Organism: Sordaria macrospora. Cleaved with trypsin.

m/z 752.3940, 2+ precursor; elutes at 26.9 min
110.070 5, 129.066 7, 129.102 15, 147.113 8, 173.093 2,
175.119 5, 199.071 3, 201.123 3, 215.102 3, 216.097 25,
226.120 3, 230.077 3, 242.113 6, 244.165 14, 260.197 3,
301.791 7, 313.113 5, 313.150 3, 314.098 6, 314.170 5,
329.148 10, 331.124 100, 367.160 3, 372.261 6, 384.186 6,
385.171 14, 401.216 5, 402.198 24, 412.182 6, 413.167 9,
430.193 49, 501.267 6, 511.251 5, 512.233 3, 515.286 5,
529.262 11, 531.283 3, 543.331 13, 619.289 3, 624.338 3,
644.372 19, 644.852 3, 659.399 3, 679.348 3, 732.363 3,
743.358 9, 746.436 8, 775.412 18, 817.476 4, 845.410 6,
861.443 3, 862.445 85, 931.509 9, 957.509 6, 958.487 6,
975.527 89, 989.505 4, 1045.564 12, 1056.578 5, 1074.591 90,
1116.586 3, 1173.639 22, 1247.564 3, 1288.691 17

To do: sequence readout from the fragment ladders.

The neutral mass of the precursor (m/z 752.3940, 2+) is 1502.773 Da.

The y ions, taken from the C-terminus, build up from water plus a proton (19.018):
y1 147.113: +128.095 = K
y2 244.165: +97.052 = P
y3 372.261: +128.096 = K
y5 543.331: +171.070 = a gap that fits G + N (order open)
y6 644.372: +101.041 = T
y7 775.412: +131.040 = M
y8 862.445: +87.033 = S
y9 975.527: +113.082 = L/I
y10 1074.591: +99.064 = V
y12 1288.691: +214.100 = a gap that fits D + V (order open)
Delta mass, final y ion to intact peptide (MH+): 215.09 = a gap that fits N + T, or Q + S (order open)

b series, N-terminal end first, starting from the mass of a proton (1.007):
b2 216.097: +215.090 = a gap that fits N + T, or Q + S (order open)
b3 331.124: +115.027 = D
b4 430.193: +99.069 = V
b5 529.262: +99.069 = V

Combined: {215.090}DVVLSMT{171.070}KPK. These steps give only the mass of each gap. I and L are not distinguished.

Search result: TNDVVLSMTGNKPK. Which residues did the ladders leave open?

215.090 = TN (calculated 215.091)
171.070 = GN (calculated 171.064)
The peptide's calculated mass is 1502.776 Da.

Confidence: confident
Peaks accounted for: y1 = 147.113, y2 = 244.165, y3 = 372.261, y5 = 543.331, y6 = 644.372, y7 = 775.412, y8 = 862.445, y9 = 975.527, y10 = 1074.591, y12 = 1288.691, y12^2+ = 644.852, b2 = 216.097, b3 = 331.124, b4 = 430.193, b5 = 529.262, b13^2+ = 679.348, y1-H2O = 129.102, y8-NH3 = 845.410, y9-H2O = 957.509, y10-H2O = 1056.578, b2-NH3 = 199.071, b3-H2O = 313.113, b3-NH3 = 314.098, b4-H2O = 412.182, b4-NH3 = 413.167, b5-H2O = 511.251, b5-NH3 = 512.233, b6-H2O = 624.338, a4 = 402.198, a5 = 501.267, int(LS) = 201.123, int(DV) = 215.102, int(ND) = 230.077, int(DVV) = 314.170, int(NDV) = 329.148, int(TGNK) = 401.216